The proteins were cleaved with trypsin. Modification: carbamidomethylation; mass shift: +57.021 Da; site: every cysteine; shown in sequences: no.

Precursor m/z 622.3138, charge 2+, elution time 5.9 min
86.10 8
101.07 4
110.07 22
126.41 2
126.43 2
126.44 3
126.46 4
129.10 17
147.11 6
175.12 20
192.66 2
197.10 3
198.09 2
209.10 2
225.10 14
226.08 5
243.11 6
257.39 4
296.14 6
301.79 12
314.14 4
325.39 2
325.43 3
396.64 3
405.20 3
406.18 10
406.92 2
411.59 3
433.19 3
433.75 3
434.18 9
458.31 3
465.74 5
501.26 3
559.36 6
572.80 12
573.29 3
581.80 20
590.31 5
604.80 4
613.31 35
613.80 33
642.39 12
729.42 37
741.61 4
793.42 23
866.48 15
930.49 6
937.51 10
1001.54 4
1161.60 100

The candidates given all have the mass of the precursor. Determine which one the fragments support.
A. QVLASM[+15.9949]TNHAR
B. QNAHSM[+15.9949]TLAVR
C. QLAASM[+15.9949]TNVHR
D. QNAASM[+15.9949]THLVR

Option: B; peptide: QNAHSM[+15.9949]TLAVR.

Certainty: high, 99%
Assignments: L/I immonium at 86.10; a1 at 101.07; H immonium at 110.07; y1 at 175.12; int AH at 209.10; b2-H2O at 225.10; b2-NH3 at 226.08; b2 at 243.11; b3-H2O at 296.14; b3 at 314.14; b4-H2O at 433.19; y8-CH4SO++ at 433.75; b4-NH3 at 434.18; y4 at 458.31; y8++ at 465.74; y9++ at 501.26; y5 at 559.36; p-CH4SO++ at 590.31; p-H2O++ at 613.31; p-NH3++ at 613.80; y6-CH4SO at 642.39; y7-CH4SO at 729.42; y7 at 793.42; y8-CH4SO at 866.48; y8 at 930.49; y9 at 1001.54